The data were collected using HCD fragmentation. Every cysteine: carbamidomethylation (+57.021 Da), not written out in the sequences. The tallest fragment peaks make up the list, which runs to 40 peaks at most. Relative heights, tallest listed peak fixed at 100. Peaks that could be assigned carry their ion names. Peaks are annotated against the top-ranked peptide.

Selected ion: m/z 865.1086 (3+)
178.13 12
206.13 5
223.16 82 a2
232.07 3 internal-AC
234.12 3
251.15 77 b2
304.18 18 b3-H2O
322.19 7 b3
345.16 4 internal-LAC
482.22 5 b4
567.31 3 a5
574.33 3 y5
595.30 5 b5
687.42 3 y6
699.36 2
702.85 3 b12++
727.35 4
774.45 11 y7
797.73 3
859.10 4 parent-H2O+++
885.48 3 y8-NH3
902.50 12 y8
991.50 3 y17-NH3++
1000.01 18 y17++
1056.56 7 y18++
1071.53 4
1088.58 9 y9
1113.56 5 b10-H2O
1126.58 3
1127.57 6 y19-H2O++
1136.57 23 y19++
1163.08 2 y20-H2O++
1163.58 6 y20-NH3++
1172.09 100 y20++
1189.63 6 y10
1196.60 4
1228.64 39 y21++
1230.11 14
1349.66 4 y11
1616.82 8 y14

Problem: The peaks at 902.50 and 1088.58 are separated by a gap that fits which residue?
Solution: The gap comes to 186.08. The residue that fits is tryptophan (W), residue mass 186.08.

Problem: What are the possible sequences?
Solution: HLACLPREPGLCTWQSLRSQIA
Confidence: secure, 99%

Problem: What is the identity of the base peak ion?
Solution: mz=1172.09; ion=y20++; description=the last 20 residues (ACLPREPGLCTWQSLRSQIA), charge 2+